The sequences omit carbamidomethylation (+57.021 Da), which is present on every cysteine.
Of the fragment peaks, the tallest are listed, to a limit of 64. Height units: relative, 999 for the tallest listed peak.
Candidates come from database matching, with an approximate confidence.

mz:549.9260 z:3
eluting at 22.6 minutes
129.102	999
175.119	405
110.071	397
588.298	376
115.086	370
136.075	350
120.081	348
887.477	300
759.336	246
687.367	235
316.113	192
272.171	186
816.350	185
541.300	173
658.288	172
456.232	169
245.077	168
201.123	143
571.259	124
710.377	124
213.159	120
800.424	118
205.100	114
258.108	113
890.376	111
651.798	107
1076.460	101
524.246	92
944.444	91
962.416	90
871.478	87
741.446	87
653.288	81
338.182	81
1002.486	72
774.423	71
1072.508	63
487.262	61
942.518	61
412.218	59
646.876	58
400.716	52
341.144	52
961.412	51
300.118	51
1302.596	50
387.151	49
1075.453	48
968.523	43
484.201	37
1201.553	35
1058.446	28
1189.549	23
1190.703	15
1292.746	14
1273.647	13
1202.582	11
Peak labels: imm Y = 136.075 | y(1) = 175.119 | a(2) = 205.100 | internal EGE = 316.113 | y(2) = 338.182 | y(4) = 524.246 | y(10)^2+ = 651.798 | y(5) = 653.288 | y(6) = 816.350 | y(7) = 944.444 | y(8) = 1072.508 | y(9) = 1201.553 | y(10) = 1302.596
Interpretation: MTITEQKYEGEYR
Conf.: 0.99
Modifications: none
Intensity explained: 23%
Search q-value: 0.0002
Protein match: ATP-binding cassette sub-family D member 3 (ABCD3, P28288)
Protein positions: 254-266

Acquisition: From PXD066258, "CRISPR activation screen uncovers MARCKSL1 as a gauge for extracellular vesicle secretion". Biological source: Homo sapiens. Digestion of the proteins employed trypsin. Spectra were acquired by HCD fragmentation.